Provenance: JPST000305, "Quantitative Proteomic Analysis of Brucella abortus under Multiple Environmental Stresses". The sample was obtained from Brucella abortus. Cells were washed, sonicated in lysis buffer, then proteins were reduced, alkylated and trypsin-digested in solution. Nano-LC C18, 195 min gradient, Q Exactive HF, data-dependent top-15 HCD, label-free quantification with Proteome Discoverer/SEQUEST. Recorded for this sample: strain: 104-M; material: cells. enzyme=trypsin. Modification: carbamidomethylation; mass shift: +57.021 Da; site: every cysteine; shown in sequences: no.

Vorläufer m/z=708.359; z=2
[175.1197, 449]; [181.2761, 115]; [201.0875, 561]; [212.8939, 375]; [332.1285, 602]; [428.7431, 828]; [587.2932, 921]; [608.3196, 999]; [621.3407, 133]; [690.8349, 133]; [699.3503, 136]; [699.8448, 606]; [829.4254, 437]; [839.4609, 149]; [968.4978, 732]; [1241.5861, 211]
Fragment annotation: y11^2+ at 608.3196; y6 at 587.2932; y8^2+ at 428.7431; y9-NH3 at 968.4978; prec-NH3^2+ at 699.8448; b3 at 332.1285; b2 at 201.0875; y1 at 175.1197; b7 at 829.4254; prec-H2O^2+ at 699.3503
Peptide: AEMVELRPSGGNR
Posterior probability: 0.90
Competing matches: nothing close
PTMs: none
Formula: C57H98N20O20S
Cleavages seen: 5 of 12
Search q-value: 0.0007
Organism: Brucella abortus
Measured neutral mass: 1414.703 Da
Order not shown by the fragments: A1-E2, V4-E5, L6-R7, P8-N12